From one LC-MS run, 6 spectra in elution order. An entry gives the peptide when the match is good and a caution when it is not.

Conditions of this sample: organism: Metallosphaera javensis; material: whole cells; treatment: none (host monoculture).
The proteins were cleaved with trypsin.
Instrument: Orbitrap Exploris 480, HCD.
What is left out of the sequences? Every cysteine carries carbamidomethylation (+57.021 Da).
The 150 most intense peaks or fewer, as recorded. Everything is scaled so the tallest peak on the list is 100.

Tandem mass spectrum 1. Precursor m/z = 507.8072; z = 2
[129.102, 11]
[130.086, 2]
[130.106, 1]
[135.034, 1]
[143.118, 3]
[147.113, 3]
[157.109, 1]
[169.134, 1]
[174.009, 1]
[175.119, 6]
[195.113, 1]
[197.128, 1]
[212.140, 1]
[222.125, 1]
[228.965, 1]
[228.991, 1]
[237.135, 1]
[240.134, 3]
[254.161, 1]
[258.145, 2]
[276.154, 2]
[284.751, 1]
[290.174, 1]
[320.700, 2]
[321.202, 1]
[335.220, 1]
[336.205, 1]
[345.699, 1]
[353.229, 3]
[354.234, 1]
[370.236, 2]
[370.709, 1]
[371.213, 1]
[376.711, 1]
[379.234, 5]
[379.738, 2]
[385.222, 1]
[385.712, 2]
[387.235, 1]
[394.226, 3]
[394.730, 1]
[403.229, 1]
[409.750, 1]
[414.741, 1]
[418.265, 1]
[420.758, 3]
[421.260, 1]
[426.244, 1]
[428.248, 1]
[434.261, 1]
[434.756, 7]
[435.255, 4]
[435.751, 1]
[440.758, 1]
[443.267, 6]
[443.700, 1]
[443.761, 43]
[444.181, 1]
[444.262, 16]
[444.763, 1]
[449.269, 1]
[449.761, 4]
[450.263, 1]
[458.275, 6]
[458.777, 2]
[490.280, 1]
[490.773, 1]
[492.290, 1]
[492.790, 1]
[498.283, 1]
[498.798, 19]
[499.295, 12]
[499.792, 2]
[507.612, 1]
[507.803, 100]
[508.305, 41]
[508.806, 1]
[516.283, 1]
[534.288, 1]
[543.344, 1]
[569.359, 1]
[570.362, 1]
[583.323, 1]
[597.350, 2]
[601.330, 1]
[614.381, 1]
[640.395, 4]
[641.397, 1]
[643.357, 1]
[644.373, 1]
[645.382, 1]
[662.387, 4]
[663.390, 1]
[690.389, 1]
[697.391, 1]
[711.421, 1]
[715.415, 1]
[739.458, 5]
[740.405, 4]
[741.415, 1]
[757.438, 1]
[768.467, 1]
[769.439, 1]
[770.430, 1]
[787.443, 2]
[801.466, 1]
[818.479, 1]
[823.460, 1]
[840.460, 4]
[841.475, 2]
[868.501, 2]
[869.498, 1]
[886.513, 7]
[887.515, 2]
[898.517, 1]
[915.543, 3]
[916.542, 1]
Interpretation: VPRPFK[+14.0157]EK
Certainty: 90%
Alternative assignments: none
Formula: C48H79N13O11
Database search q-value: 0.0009
Order not fixed by the main ion series: P4-F5
Peaks accounted for: 147.113 (y1), 276.154 (y2), 418.265 (y3), 662.387 (y5), 818.479 (y6), 409.750 (y6 2+), 915.543 (y7), 458.275 (y7 2+), 197.128 (b2), 353.229 (b3), 597.350 (b5), 739.458 (b6), 370.236 (b6 2+), 868.501 (b7), 434.756 (b7 2+), 129.102 (y1-H2O), 130.086 (y1-NH3), 258.145 (y2-H2O), 644.373 (y5-H2O), 801.466 (y6-NH3), 898.517 (y7-NH3), 449.269 (y7-H2O 2+), 449.761 (y7-NH3 2+), 335.220 (b3-H2O), 336.205 (b3-NH3), 290.174 (b5-H2O 2+), 426.244 (b7-NH3 2+), 169.134 (a2), 569.359 (a5), 498.798 (prec-H2O 2+), 498.283 (int PRPF), 516.283 (int PFK[+14.0157]E), 640.395 (int PRPFK[+14.0157]), 769.439 (int PRPFK[+14.0157]E), 130.106 (y1-H2O isotope), 354.234 (b3 isotope), 435.255 (b7 2+ isotope), 450.263 (y7-NH3 2+ isotope), 458.777 (y7 2+ isotope), 499.295 (prec-H2O 2+ isotope), 499.792 (prec-H2O 2+ 2nd isotope), 570.362 (a5 isotope), 641.397 (int PRPFK[+14.0157] isotope), 645.382 (y5-H2O isotope), 663.390 (y5 isotope), 869.498 (b7 isotope), 916.542 (y7 isotope)

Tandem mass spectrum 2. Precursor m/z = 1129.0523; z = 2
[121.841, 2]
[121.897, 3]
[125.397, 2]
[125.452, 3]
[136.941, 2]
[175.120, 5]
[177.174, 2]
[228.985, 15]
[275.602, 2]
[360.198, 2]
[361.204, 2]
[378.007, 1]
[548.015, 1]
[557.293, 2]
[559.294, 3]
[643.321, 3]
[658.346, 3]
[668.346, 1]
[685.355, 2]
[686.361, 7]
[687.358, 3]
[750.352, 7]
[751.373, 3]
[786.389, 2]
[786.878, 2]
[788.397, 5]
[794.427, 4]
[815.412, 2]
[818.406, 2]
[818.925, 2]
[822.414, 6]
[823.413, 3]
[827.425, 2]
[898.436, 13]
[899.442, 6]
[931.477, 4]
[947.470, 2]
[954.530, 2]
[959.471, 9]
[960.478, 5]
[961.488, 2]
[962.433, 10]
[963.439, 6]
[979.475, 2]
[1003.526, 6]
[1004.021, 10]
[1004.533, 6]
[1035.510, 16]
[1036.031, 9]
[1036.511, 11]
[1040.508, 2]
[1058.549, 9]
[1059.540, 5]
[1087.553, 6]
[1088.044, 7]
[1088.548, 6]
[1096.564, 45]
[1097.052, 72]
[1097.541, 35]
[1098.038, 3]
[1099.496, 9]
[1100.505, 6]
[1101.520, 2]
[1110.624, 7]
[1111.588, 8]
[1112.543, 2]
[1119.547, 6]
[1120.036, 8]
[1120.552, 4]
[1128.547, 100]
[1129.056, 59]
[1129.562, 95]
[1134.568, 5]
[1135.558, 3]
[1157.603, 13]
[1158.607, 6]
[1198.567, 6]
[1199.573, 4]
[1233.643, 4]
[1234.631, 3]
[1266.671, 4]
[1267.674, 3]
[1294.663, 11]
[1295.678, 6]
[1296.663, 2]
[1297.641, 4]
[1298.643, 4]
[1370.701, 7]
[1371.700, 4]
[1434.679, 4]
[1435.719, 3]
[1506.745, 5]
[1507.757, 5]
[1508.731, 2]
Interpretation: ADIGSLAGHHVVHPDTM[+15.9949]AAANR picked at isotope +1
Certainty: 99%
Alternative assignments: none
Formula: C94H150N32O31S
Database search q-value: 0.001
Order not fixed by the main ion series: A1-D2, I3-L6, A7-G8, P14-D15, T16-A19, A20-N21
Peaks accounted for: 175.120 (y1), 360.198 (y3), 750.352 (y7), 962.433 (y9), 1099.496 (y10), 1198.567 (y11), 1297.641 (y12), 1434.679 (y13), 786.389 (y14 2+), 1035.510 (y20 2+), 557.293 (b6), 685.355 (b8), 822.414 (b9), 959.471 (b10), 1058.549 (b11), 1157.603 (b12), 1294.663 (b13), 1506.745 (b15), 686.361 (y7-CH4SO), 1134.568 (y11-CH4SO), 1370.701 (y13-CH4SO), 1507.757 (y14-CH4SO), 898.436 (y17-NH3 2+), 1003.526 (y20-CH4SO 2+), 1040.508 (b11-H2O), 931.477 (a10), 1266.671 (a13), 1119.547 (prec-H2O 2+), 1128.547 (prec 2+), 687.358 (y7-CH4SO isotope), 823.413 (b9 isotope), 960.478 (b10 isotope), 961.488 (b10 2nd isotope), 963.439 (y9 isotope), 1004.021 (y20-CH4SO 2+ isotope), 1100.505 (y10 isotope), 1129.056 (prec 2+ isotope), 1129.562 (prec 2+ 2nd isotope), 1158.607 (b12 isotope), 1199.573 (y11 isotope), 1267.674 (a13 isotope), 1295.678 (b13 isotope), 1298.643 (y12 isotope), 1371.700 (y13-CH4SO isotope)

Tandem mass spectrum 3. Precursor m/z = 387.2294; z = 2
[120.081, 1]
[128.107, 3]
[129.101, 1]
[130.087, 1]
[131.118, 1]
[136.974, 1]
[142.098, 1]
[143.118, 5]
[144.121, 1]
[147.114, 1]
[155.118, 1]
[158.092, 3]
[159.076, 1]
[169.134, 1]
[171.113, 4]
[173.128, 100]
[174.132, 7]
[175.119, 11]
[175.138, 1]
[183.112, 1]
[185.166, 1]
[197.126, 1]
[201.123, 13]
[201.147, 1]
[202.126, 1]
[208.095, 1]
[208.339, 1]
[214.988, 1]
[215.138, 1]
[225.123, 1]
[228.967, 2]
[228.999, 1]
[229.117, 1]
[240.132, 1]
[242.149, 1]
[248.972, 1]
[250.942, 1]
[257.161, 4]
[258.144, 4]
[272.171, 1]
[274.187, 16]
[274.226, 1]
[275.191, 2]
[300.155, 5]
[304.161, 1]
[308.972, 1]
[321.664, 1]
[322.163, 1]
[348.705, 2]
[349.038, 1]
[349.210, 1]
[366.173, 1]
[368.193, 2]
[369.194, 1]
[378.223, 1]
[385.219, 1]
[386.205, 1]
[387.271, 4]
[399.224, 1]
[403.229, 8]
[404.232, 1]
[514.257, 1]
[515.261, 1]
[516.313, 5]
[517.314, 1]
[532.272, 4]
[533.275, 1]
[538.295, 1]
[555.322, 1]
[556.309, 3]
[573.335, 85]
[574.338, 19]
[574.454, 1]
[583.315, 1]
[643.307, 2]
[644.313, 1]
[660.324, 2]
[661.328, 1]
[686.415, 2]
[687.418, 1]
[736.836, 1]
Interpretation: unknown

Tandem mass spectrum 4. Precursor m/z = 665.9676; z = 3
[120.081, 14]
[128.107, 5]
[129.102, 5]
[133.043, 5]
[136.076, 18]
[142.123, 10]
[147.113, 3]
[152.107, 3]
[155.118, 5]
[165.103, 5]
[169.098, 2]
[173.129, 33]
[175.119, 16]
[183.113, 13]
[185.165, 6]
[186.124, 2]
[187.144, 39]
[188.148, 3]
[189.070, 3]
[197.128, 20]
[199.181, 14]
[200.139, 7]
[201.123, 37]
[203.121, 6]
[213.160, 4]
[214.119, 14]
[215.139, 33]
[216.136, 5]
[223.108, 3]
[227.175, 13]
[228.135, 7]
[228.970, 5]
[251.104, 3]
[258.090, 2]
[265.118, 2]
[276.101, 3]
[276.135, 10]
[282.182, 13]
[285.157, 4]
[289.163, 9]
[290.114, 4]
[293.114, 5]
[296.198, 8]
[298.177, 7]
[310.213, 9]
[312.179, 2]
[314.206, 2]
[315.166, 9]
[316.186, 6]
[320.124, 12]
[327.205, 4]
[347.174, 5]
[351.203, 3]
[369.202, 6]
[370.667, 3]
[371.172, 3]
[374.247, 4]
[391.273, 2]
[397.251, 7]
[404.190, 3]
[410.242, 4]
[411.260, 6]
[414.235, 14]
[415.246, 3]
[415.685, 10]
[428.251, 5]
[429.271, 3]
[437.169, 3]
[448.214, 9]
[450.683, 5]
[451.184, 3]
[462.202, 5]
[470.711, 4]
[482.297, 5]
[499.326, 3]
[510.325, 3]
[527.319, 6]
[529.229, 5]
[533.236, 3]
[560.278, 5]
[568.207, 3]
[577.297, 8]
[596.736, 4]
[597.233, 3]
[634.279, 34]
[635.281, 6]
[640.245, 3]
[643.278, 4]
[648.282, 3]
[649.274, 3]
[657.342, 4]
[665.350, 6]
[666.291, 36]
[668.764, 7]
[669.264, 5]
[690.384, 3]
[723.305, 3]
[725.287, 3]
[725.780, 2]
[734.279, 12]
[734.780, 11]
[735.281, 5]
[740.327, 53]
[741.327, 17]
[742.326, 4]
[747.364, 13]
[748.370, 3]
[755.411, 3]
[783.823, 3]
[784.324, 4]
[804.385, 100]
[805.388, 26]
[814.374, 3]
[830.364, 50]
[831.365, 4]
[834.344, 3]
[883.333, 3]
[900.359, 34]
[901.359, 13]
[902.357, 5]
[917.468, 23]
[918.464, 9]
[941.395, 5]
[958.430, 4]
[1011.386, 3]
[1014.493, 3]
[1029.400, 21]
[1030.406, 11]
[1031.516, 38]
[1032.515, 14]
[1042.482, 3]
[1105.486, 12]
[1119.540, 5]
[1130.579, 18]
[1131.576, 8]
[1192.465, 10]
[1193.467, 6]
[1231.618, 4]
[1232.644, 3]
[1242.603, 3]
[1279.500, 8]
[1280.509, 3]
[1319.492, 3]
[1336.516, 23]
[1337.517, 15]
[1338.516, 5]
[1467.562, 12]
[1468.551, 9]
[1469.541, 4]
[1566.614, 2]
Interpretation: ITITVMGSYECPNCGHR picked at isotope +1
Certainty: 99%
Alternative assignments: none
Formula: C82H131N25O27S3
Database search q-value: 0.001
Order not fixed by the main ion series: I1-T2
Peaks accounted for: 175.119 (y1), 312.179 (y2), 369.202 (y3), 529.229 (y4), 265.118 (y4 2+), 643.278 (y5), 740.327 (y6), 370.667 (y6 2+), 900.359 (y7), 450.683 (y7 2+), 1029.400 (y8), 1192.465 (y9), 596.736 (y9 2+), 1279.500 (y10), 640.245 (y10 2+), 1336.516 (y11), 668.764 (y11 2+), 1467.562 (y12), 734.279 (y12 2+), 1566.614 (y13), 783.823 (y13 2+), 834.344 (y14 2+), 215.139 (b2), 429.271 (b4), 723.305 (y6-NH3), 883.333 (y7-NH3), 1011.386 (y8-H2O), 1319.492 (y11-NH3), 197.128 (b2-H2O), 310.213 (b3-H2O), 411.260 (b4-H2O), 510.325 (b5-H2O), 187.144 (a2), 258.090 (int MGS-H2O), 276.101 (int MGS), 296.198 (int ITV-H2O), 298.177 (int TIT-H2O), 314.206 (int ITV), 316.186 (int TIT), 437.169 (int GSYE), 133.043 (imm(C(cam))), 136.076 (imm(Y)), 188.148 (a2 isotope), 371.172 (y6 2+ isotope), 451.184 (y7 2+ isotope), 597.233 (y9 2+ isotope), 669.264 (y11 2+ isotope), 734.780 (y12 2+ isotope), 735.281 (y12 2+ 2nd isotope), 741.327 (y6 isotope), 742.326 (y6 2nd isotope), 784.324 (y13 2+ isotope), 901.359 (y7 isotope), 902.357 (y7 2nd isotope), 1030.406 (y8 isotope), 1193.467 (y9 isotope), 1280.509 (y10 isotope), 1337.517 (y11 isotope), 1338.516 (y11 2nd isotope)

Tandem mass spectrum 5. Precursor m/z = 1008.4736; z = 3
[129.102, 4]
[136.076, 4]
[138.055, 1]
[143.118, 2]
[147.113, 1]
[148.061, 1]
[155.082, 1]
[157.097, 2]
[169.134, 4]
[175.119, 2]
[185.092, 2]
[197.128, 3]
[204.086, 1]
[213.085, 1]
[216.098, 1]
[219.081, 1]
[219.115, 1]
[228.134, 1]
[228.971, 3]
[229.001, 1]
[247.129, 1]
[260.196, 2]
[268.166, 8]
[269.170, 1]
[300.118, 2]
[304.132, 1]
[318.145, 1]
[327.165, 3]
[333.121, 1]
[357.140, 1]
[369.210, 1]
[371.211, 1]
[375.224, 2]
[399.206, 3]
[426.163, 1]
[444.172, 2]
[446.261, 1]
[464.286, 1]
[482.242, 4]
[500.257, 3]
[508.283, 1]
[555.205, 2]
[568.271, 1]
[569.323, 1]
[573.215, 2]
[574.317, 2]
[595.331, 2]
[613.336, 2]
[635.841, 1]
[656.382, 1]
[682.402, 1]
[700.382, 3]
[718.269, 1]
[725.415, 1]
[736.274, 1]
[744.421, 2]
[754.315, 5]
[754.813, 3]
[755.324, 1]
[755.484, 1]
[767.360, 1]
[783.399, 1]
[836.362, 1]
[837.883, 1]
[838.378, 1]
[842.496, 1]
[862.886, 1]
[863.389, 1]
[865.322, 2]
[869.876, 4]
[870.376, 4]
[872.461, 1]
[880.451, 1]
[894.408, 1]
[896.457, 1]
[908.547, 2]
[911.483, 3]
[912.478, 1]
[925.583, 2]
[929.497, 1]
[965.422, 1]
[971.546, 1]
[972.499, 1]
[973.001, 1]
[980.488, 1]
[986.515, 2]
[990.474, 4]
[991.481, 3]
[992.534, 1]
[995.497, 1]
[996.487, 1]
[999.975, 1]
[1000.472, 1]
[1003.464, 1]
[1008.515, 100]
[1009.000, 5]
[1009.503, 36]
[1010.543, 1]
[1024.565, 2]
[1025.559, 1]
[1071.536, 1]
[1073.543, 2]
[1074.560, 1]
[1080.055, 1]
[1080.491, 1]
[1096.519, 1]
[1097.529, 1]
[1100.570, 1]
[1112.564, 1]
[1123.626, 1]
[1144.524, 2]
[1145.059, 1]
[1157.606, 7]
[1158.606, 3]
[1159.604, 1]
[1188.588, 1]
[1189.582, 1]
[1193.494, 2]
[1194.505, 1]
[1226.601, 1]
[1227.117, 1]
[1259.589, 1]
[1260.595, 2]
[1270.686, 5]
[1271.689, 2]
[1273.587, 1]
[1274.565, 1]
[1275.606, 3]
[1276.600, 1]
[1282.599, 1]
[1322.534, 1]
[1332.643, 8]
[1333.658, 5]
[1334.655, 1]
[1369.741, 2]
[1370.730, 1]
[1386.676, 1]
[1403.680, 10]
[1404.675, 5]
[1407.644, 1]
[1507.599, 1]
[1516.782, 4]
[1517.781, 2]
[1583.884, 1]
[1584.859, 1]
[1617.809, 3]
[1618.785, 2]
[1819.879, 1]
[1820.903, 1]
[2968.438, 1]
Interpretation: SPDGSEYETNLENAM[+15.9949]VIGEEK[+14.0157]PEVKVE
Certainty: 90%
Alternative assignments: none
Formula: C128H203N31O51S
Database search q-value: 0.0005
Order not fixed by the main ion series: S1-P2, T9-N10, N13-A14, P22-V24
Peaks accounted for: 148.061 (y1), 247.129 (y2), 375.224 (y3), 700.382 (y6), 842.496 (y7), 971.546 (y8), 1100.570 (y9), 1157.606 (y10), 1270.686 (y11), 635.841 (y11 2+), 1369.741 (y12), 1516.782 (y13), 972.499 (y17 2+), 1080.055 (y19 2+), 185.092 (b2), 300.118 (b3), 357.140 (b4), 444.172 (b5), 573.215 (b6), 736.274 (b7), 865.322 (b8), 1193.494 (b11), 1322.534 (b12), 1507.599 (b14), 1071.536 (y19-NH3 2+), 426.163 (b5-H2O), 555.205 (b6-H2O), 718.269 (b7-H2O), 157.097 (a2), 318.145 (int AM[+15.9949]V), 333.121 (int NAM[+15.9949]), 369.210 (int EK[+14.0157]P), 136.076 (imm(Y)), 973.001 (y17 2+ isotope), 1158.606 (y10 isotope), 1159.604 (y10 2nd isotope), 1194.505 (b11 isotope), 1271.689 (y11 isotope), 1517.781 (y13 isotope)

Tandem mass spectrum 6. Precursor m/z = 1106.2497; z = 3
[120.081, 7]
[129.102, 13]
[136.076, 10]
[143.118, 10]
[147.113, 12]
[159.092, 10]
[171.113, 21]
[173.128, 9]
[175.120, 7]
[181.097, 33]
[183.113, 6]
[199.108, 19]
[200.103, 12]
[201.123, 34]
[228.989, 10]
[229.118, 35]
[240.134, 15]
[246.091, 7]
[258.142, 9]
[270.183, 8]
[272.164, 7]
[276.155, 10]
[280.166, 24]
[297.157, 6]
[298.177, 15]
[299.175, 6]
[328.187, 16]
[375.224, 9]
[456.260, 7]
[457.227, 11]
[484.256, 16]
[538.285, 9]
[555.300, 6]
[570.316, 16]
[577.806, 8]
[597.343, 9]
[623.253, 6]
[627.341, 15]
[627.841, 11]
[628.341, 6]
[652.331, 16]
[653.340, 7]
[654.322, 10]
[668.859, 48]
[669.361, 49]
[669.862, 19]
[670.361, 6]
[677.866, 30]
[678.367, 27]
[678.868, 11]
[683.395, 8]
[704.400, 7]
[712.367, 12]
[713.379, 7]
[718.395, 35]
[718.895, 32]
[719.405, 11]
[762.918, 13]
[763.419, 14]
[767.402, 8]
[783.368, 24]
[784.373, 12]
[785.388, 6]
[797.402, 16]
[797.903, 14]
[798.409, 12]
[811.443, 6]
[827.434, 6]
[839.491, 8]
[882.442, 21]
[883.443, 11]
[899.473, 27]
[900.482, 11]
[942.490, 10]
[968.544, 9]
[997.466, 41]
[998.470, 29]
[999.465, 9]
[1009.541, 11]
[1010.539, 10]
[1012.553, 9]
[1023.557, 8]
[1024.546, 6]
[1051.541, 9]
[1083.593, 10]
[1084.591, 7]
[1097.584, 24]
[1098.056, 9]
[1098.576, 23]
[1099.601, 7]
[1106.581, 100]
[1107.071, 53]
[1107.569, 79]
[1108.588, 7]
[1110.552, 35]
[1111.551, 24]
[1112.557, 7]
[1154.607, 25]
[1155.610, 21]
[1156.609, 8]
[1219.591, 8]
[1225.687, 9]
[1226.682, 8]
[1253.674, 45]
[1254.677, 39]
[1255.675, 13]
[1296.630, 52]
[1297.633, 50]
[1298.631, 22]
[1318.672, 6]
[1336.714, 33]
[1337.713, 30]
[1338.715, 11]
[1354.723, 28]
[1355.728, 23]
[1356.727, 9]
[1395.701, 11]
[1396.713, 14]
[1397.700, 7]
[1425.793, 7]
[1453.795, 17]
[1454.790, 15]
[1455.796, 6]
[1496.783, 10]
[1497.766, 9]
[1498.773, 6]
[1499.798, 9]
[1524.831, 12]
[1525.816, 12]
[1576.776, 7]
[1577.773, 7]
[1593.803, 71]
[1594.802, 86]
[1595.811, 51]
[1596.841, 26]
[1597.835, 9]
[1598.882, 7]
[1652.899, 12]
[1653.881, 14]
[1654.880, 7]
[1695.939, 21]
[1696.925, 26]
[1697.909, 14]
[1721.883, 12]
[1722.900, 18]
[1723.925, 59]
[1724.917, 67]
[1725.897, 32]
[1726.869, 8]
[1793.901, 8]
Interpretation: DLVELIK[+14.0157]EEGVTLAAGAPTVWIDVMNYVEK
Certainty: 50%
Alternative assignments: DLVELIKE[+14.0157]EGVTLAAGAPTVWIDVMNYVEK [15%]; DLVELIKEE[+14.0157]GVTLAAGAPTVWIDVMNYVEK [15%]
The site of the modification is ambiguous.
Peaks accounted for (best match): 147.113 (y1), 276.155 (y2), 375.224 (y3), 538.285 (y4), 652.331 (y5), 783.368 (y6), 882.442 (y7), 997.466 (y8), 1110.552 (y9), 1296.630 (y10), 1395.701 (y11), 1593.803 (y13), 797.402 (y13 2+), 1721.883 (y15), 229.118 (b2), 328.187 (b3), 457.227 (b4), 570.316 (b5), 683.395 (b6), 1083.593 (b9), 1453.795 (b13), 1524.831 (b14), 762.918 (b14 2+), 1652.899 (b16), 1723.925 (b17), 129.102 (y1-H2O), 258.142 (y2-H2O), 1576.776 (y13-NH3), 1108.588 (y21-H2O 2+), 718.395 (b13-H2O 2+), 201.123 (a2), 200.103 (int AAG), 280.166 (int PTV-H2O), 297.157 (int AGAP), 298.177 (int PTV), 484.256 (int PTVW), 597.343 (int PTVWI), 712.367 (int PTVWID), 136.076 (imm(Y)), 159.092 (imm(W)), 653.340 (y5 isotope), 718.895 (b13-H2O 2+ isotope), 763.419 (b14 2+ isotope), 784.373 (y6 isotope), 797.903 (y13 2+ isotope), 798.409 (y13 2+ 2nd isotope), 883.443 (y7 isotope), 998.470 (y8 isotope), 1084.591 (b9 isotope), 1111.551 (y9 isotope), 1112.557 (y9 2nd isotope), 1297.633 (y10 isotope), 1298.631 (y10 2nd isotope), 1396.713 (y11 isotope), 1454.790 (b13 isotope), 1455.796 (b13 2nd isotope), 1577.773 (y13-NH3 isotope), 1594.802 (y13 isotope), 1595.811 (y13 2nd isotope), 1722.900 (y15 isotope), 1724.917 (b17 isotope)